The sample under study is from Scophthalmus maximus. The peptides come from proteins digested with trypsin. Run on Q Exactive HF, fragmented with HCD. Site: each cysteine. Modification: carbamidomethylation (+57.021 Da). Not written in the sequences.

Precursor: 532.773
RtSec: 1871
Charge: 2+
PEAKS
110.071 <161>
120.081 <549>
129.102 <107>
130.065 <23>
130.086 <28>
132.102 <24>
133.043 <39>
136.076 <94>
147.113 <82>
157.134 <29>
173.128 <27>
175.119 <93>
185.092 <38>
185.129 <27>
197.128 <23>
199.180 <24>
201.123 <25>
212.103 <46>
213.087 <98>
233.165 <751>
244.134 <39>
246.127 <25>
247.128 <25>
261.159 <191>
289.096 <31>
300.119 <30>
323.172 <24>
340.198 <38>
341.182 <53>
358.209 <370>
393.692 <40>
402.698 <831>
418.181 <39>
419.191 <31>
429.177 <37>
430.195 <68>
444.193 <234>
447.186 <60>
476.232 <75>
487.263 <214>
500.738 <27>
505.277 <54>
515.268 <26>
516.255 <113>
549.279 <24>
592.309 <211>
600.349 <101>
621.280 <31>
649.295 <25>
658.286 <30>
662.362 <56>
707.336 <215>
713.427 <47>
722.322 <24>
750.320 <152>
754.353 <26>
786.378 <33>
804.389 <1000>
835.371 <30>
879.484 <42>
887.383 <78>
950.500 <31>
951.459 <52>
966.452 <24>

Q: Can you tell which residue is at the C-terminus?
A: K, lysine.

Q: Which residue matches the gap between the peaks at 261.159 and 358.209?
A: The step is 97.050; proline (P) has residue mass 97.053 and matches it.

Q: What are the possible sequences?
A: IFPDSFPNK (99%)

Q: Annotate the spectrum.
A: 147.113 y_1, 505.277 y_4, 592.309 y_5, 402.698 y_7(2+), 951.459 y_8, 476.232 y_8(2+), 261.159 b_2, 358.209 b_3, 707.336 b_6, 804.389 b_7, 129.102 y_1-H2O, 130.086 y_1-NH3, 341.182 y_3-NH3, 487.263 y_4-H2O, 393.692 y_7-H2O(2+), 340.198 b_3-H2O, 786.378 b_7-H2O, 233.165 a_2, 185.092 int. PD-CO, 212.103 int. PN, 213.087 int. PD, 300.119 int. PDS, 447.186 int. FPDS, 658.286 int. PDSFPN, 120.081 Imm-F